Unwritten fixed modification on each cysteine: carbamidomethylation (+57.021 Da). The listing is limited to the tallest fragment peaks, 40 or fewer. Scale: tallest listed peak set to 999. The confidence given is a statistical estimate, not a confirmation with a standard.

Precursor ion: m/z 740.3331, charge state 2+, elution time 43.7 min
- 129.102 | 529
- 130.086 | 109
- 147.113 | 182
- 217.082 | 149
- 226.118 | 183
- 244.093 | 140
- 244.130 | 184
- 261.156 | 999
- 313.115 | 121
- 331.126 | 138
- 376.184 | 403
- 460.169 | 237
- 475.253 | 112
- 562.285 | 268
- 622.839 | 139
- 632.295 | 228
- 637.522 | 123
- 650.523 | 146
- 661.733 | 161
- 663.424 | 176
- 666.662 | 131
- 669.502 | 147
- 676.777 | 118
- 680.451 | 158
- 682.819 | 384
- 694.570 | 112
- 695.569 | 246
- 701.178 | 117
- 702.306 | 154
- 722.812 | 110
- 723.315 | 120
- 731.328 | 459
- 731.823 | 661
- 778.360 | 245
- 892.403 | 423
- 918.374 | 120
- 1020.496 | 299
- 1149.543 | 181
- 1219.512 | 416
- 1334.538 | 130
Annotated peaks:
y1 147.11
y2 261.16
y3 376.18
y4 475.25
y5 562.29
y7 778.36
y8 892.40
y9 1020.50
y10 1149.54
y11 2+ 632.30
y12 2+ 682.82
b2 217.08
b3 331.13
b4 460.17
b6 702.31
b8 918.37
b11 1219.51
y1-H2O 129.10
y1-NH3 130.09
y2-NH3 244.13
b3-H2O 313.12
precursor-H2O 2+ 731.33
precursor-NH3 2+ 731.82
NE internal 244.09
Interpretation: DTNEKNSESVDNK
Certainty: 99%
Calculated monoisotopic mass: 1478.6485 Da
Error: +2.1 ppm
Intensity explained: 76%
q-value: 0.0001
From protein: 5'-3' exoribonuclease 1 (XRN1, P22147)
Protein positions: 1294-1306
Taxon: Saccharomyces cerevisiae

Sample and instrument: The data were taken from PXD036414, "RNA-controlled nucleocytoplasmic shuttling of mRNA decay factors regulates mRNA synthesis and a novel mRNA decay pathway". The biological source of the sample is Saccharomyces cerevisiae. FLAG-tagged Xrn1 interactome affinity purified from yeast, separated by SDS-PAGE, in-gel trypsin digestion, LC-MS/MS on Q Exactive. The protease here was trypsin. Fragmentation: HCD; instrument: Q Exactive.